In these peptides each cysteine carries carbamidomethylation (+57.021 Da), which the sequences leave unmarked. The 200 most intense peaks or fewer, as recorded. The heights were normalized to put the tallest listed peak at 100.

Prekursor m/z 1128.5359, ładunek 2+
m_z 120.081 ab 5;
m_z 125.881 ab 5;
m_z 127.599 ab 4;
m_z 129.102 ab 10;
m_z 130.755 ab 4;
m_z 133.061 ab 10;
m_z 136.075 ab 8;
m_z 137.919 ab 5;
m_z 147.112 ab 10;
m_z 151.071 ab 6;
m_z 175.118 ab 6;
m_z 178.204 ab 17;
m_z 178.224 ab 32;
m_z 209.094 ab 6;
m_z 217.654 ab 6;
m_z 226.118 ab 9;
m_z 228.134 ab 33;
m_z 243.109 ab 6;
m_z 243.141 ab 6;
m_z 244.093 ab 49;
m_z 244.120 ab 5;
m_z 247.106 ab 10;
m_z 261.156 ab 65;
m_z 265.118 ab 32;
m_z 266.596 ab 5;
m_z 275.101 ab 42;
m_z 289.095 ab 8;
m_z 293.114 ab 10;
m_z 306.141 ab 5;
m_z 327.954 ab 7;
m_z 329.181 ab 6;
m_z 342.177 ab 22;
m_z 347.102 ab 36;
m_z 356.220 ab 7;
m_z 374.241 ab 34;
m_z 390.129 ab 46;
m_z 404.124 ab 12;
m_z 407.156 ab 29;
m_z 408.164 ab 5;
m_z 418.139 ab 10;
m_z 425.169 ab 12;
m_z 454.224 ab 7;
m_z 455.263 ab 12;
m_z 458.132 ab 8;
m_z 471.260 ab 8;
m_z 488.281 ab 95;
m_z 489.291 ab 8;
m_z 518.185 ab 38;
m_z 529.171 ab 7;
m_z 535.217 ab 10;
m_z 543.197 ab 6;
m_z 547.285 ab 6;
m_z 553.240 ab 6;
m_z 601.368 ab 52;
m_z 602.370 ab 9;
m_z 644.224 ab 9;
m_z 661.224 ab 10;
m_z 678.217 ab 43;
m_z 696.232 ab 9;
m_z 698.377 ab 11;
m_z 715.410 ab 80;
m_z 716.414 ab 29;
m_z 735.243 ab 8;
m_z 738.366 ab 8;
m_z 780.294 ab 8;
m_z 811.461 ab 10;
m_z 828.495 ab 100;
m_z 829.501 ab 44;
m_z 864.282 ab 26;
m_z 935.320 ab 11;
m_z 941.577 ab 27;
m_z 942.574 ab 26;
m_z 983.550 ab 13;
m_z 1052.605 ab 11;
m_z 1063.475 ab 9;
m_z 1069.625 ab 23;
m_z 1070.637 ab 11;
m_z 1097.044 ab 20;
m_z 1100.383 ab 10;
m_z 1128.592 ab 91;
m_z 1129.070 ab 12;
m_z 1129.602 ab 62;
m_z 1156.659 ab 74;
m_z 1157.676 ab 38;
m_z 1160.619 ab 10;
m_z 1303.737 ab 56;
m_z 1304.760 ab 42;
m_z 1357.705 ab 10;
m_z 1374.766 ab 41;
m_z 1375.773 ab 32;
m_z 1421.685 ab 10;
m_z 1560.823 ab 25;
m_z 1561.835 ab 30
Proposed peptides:
  EYDQCGEAFSQILNLNLNK 99%
Error: +1.9 ppm
Bonds covered: 14 of 18
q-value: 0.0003
Observed mass: 2255.057 Da
Order not shown by the fragments: E1-Y2, D3-C5, G6-E7
What each peak is: immonium F (120.081) | y1-H2O (129.102) | immonium Y (136.075) | y1 (147.112) | internal LN (228.134) | y2-H2O (243.141) | internal DQ (244.093) | y2 (261.156) | a2 (265.118) | b2-H2O (275.101) | internal QC (289.095) | b2 (293.114) | internal AFS (306.141) | internal SQI (329.181) | internal NLN (342.177) | internal CGE (347.102) | y3 (374.241) | b3-H2O (390.129) | internal DQC (404.124) | internal YDQ (407.156) | internal YDQ isotope (408.164) | internal CGEA (418.139) | internal LNLN (455.263) | y4-NH3 (471.260) | y4 (488.281) | y4 isotope (489.291) | b4-H2O (518.185) | y5 (601.368) | y5 isotope (602.370) | b5-H2O (678.217) | b5 (696.232) | y6-NH3 (698.377) | y6 (715.410) | y6 isotope (716.414) | b6-H2O (735.243) | y7-NH3 (811.461) | y7 (828.495) | y7 isotope (829.501) | b7-H2O (864.282) | b8-H2O (935.320) | y8 (941.577) | y8 isotope (942.574) | y9-NH3 (1052.605) | y9 (1069.625) | y9 isotope (1070.637) | b9 (1100.383) | y10 (1156.659) | y10 isotope (1157.676) | y11 (1303.737) | y11 isotope (1304.760) | y12 (1374.766) | y12 isotope (1375.773) | y14 (1560.823) | y14 isotope (1561.835)

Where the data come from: The sample: run type: standard; material: synthetic tryptic peptide pool. MS instrument: Orbitrap Fusion ETD | fragmentation: HCD. Material: synthetic peptides.